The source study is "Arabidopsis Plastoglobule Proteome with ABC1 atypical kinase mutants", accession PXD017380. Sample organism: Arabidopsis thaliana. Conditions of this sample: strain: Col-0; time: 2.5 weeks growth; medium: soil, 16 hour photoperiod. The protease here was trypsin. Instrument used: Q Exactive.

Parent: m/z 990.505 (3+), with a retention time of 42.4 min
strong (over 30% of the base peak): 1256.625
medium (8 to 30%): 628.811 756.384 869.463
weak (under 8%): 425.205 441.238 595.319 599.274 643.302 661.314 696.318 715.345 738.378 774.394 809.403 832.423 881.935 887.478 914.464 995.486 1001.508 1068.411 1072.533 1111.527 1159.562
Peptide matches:
- SLTETELLPITEADSIPSASGVYAVYDK (0.90)
PTMs: none; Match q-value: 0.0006; Precursor neutral mass: 2968.493 Da; Residues the ladder does not order: S1-E6, P9-I16, G21-Y23, A24-V25, Y26-K28
Annotation:
y3: 425.205
internal PITE: 441.238
y5: 595.319
y12^2+: 628.811
b6-H2O: 643.302
b6: 661.314
b7-H2O: 756.384
b7: 774.394
b8-H2O: 869.463
b8: 887.478
y8: 914.464
y9: 1001.508
y10: 1072.533
y11: 1159.562
y12: 1256.625